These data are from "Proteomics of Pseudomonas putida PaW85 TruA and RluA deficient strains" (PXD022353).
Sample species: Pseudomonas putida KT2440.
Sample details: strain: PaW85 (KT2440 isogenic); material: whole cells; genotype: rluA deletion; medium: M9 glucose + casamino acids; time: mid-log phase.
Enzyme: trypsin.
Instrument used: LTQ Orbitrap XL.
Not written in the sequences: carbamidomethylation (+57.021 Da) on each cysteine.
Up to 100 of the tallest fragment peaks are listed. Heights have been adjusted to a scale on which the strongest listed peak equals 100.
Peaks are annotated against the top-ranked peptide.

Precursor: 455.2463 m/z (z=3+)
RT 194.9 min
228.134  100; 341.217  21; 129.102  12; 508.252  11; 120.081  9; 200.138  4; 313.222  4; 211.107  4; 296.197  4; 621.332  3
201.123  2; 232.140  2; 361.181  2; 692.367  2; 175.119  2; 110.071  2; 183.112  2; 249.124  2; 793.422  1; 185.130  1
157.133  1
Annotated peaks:
mz,ion
175.119,y1 +R
232.140,y2 +G
361.181,y3 +E
508.252,y4 +F
621.332,y5 +I
692.367,y6 +A
793.422,y7 +T
120.081,Imm-F
Proposed sequence: GSDLVVTAIFEGR
How sure: secure
Other possibilities: none
Modified residues: none
Theoretical neutral mass: 1362.7143 Da
Matched intensity: 17%
Backbone bonds with an ion: 7 of 12
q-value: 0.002
From protein: Glutamate synthase (NADPH) beta subunit (gltD, Q88CV5)
Measured neutral mass: 1362.717 Da